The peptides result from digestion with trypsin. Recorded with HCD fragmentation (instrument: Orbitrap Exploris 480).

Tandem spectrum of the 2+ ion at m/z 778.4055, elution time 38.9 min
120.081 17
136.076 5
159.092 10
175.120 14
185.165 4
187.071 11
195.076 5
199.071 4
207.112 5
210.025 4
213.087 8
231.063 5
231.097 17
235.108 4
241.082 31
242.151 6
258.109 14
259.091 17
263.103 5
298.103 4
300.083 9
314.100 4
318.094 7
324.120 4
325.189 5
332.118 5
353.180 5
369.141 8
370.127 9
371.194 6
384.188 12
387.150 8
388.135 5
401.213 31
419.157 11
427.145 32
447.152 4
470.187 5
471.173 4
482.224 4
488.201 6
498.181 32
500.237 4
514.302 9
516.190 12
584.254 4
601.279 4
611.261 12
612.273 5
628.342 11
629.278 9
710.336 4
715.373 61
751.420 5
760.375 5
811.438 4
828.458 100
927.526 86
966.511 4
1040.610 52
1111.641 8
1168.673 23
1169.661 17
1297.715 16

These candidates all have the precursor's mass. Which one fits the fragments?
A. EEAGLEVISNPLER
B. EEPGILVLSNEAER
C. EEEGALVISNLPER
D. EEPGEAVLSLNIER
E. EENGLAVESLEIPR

C
Matched fragment ions of the b and y series: 12 for A, 3 for B, 15 for C, 3 for D and 4 for E.

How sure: 99%
Fragment matches: 175.120 = y1 | 187.071 = internal EG | 231.097 = a2 | 241.082 = b2-H2O | 242.151 = internal GAL | 258.109 = internal EGA | 259.091 = b2 | 325.189 = internal NLP | 370.127 = b3-H2O | 371.194 = internal EGAL | 384.188 = y3-NH3 | 387.150 = internal EEGA | 388.135 = b3 | 401.213 = y3 | 427.145 = b4-H2O | 488.201 = a5 | 498.181 = b5-H2O | 514.302 = y4 | 516.190 = b5 | 601.279 = a6 | 611.261 = b6-H2O | 628.342 = y5 | 629.278 = b6 | 710.336 = b7-H2O | 715.373 = y6 | 811.438 = y7-NH3 | 828.458 = y7 | 927.526 = y8 | 1040.610 = y9 | 1111.641 = y10 | 1168.673 = y11 | 1297.715 = y12